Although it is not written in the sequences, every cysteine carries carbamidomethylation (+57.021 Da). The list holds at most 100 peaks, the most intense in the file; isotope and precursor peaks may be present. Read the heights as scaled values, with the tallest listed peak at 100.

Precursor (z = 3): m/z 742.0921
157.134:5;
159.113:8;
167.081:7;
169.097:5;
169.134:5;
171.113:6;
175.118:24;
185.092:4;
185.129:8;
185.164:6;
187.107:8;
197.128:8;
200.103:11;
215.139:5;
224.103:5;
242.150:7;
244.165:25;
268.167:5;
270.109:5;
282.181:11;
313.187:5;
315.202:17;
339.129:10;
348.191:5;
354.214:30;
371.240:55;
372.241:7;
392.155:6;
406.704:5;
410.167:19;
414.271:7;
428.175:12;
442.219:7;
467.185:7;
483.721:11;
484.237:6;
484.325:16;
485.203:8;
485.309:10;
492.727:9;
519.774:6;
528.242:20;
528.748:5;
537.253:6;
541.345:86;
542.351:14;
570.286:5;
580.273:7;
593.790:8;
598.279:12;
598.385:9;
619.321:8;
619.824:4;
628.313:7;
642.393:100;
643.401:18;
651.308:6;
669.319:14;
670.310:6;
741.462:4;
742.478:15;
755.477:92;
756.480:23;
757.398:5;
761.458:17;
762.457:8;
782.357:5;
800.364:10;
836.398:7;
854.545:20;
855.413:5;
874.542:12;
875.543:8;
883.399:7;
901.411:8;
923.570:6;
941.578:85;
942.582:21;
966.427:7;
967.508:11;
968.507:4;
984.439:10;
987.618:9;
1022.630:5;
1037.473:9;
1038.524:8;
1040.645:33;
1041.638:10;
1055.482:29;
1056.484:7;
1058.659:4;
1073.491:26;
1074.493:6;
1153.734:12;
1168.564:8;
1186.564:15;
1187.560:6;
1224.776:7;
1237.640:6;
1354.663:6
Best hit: LGSPEGELALAQALLYLAVAPK (very likely, 90%)
Modifications: none | Elemental formula: C103H170N24O30 | Intensity explained: 13% | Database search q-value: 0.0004 | From protein: Replication-associated recombination protein A (ycaJ, Q1LQJ6) | Species: Cupriavidus metallidurans | Neutral mass: 2223.254 Da
Assignments:
171.113	b2
244.165	y2
315.202	y3
414.271	y4
484.237	b5
485.309	y5
598.385	y6
670.310	b7
761.458	y7
762.457	y7 iso1
836.398	b9-H2O
874.542	y8
875.543	y8 iso1
967.508	b10
968.507	b10 iso1
987.618	y9
1058.659	y10
1237.640	b13

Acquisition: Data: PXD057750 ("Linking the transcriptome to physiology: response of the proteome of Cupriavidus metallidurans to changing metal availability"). Taxonomy: Cupriavidus metallidurans CH34. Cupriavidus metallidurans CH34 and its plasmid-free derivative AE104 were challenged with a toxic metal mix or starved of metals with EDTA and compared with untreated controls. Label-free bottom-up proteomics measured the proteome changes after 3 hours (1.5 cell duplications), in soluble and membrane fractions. Experimental condition: medium: Tris-buffered mineral salt medium with sodium gluconate. Proteolysis was carried out with trypsin. MS/MS on Orbitrap Exploris 480, fragmentation by HCD.